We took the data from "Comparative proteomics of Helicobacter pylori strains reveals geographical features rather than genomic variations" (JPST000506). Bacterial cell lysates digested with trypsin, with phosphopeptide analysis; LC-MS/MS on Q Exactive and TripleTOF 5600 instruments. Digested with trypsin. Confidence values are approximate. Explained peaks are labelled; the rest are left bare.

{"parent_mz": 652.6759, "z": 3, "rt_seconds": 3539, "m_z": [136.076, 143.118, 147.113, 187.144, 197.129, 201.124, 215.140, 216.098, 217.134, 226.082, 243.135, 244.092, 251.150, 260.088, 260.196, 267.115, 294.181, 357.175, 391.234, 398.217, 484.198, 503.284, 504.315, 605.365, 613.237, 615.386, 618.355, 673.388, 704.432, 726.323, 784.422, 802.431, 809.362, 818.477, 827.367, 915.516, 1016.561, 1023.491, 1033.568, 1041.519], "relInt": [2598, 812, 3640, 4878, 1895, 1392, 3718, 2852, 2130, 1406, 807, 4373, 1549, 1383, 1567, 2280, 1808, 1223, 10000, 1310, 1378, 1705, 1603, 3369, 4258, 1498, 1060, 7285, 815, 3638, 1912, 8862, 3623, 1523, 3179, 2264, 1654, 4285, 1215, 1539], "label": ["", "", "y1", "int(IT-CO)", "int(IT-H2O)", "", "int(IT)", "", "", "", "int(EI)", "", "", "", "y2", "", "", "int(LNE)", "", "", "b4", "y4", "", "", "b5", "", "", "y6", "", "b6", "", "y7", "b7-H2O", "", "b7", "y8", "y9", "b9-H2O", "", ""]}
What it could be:
1. SMQHEITLTIEGLNELK | 0.99
PTMs: none; Calculated monoisotopic mass: 1955.0034 Da; Precursor mass error: +1.3 ppm; Share of listed intensity explained: 55%; Cleavages seen: 11 of 16; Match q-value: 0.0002; Precursor neutral mass: 1955.006 Da; Order not shown by the fragments: S1-H4, G12-L13, N14-E15
Looks chimeric with: NEFLHLGLSGANVTLPFK, charge 3, m/z 653.02; its peaks: b2 244.09, y2 294.18, y3 391.23, y4 504.32, y5 605.37, y6 704.43, y7 818.48, y10 1033.57